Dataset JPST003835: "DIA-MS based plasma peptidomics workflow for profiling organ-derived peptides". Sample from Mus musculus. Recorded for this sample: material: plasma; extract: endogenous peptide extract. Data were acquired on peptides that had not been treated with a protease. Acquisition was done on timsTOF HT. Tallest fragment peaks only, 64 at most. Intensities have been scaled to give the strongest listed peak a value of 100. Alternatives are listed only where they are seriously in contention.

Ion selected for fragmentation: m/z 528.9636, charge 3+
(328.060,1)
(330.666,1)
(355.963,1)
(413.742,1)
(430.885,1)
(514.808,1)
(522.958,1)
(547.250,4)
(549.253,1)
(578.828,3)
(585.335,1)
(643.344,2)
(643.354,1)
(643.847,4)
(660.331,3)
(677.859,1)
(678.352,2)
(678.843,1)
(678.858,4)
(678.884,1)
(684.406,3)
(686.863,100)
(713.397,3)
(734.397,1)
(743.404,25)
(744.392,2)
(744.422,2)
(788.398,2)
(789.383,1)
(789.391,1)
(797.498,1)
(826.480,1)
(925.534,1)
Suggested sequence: VISERVIQLNREE
Est. probability: 0.99
Lower-ranked matches: none
PTMs: none; Molecular formula: C67H117N21O23; Monoisotopic mass: 1583.8631 Da; Matched intensity: 86%; Cleavages seen: 9 of 12; Order not shown by the fragments: N10-E13
Ion assignments: y11++ = 686.863 | y12++ = 743.404 | y4 = 547.250 | y10++ isotope = 643.847 | y9++ = 578.828 | b6 = 684.406 | y5 = 660.331 | y6 = 788.398 | y10++ = 643.344 | y11-NH3++ = 678.352 | b7 = 797.498 | p-H2O+++ = 522.958 | y5++ = 330.666 | b5 = 585.335 | y12-H2O++ = 734.397 | y11-H2O++ = 677.859 | b8 = 925.534